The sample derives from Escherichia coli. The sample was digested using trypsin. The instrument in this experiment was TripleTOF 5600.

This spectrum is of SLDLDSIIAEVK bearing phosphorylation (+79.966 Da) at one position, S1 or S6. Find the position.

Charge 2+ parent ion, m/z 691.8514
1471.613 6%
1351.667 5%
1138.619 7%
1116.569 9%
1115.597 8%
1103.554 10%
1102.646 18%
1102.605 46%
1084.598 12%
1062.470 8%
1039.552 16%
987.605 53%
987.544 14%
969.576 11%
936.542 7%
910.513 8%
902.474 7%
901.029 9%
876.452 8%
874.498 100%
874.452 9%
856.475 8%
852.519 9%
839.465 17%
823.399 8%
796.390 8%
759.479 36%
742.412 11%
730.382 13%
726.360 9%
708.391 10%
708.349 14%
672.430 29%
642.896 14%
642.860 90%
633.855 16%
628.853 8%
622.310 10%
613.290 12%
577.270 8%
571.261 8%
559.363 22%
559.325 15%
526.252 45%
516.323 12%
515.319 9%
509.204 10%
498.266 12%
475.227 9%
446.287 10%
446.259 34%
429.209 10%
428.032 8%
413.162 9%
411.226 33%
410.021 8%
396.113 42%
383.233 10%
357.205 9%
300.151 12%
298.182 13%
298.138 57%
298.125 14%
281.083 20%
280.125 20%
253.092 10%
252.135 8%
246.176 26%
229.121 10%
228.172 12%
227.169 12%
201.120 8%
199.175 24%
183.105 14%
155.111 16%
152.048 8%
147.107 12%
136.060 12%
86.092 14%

The modification is located at S1, i.e. S(ph)LDLDSIIAEVK. The ions b3 at 396.113, y8 at 874.498 and y10 at 1102.605 fit S1 and not S6.

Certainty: secure
Peaks accounted for: [(228.172, "y2-H2O"), (229.121, "int. LD"), (253.092, "a2"), (298.138, "b3-H3PO4"), (396.113, "b3"), (411.226, "b4-H3PO4"), (446.259, "y4"), (509.204, "b4"), (526.252, "b5-H3PO4"), (613.290, "b6-H3PO4"), (642.860, "precursor-H3PO4^2"), (672.430, "y6"), (726.360, "b7-H3PO4"), (839.465, "b8-H3PO4"), (856.475, "y8-H2O"), (874.498, "y8"), (969.576, "y9-H2O"), (1084.598, "y10-H2O"), (1102.605, "y10"), (1138.619, "b11-H3PO4")]